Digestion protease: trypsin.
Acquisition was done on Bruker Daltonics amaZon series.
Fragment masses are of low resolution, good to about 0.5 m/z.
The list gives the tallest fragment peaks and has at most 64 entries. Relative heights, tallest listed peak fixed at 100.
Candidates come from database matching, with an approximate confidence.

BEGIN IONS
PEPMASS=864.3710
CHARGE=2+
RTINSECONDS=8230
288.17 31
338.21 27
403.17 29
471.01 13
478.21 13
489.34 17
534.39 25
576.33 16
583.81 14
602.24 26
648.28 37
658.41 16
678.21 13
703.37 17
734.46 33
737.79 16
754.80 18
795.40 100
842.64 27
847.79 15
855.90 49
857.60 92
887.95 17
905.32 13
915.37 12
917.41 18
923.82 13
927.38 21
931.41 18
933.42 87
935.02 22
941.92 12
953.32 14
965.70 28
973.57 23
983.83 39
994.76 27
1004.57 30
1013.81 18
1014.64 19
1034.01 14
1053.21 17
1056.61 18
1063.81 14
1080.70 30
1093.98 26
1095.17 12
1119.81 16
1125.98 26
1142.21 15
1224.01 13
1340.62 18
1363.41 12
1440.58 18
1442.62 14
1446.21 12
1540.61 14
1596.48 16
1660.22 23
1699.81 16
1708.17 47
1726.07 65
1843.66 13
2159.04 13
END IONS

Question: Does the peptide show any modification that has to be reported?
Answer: Yes, carbamidomethylation on C7.

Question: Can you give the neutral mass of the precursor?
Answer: 1726.727 Da = 2 × (m/z − 1.00728).

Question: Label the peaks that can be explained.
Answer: 288.17 -> y2 +IR, 403.17 -> y3 +D, 534.39 -> y4 +M, 648.28 -> y5 +N, 795.40 -> y6 +F, 965.70 -> y8 +AV, 933.42 -> b9, 1080.70 -> b10 +F, 1440.58 -> b13 +NMD, 915.37 -> b9-H2O

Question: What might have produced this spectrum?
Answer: MGADLDC[+57.0215]AVFNMDIR, 0.99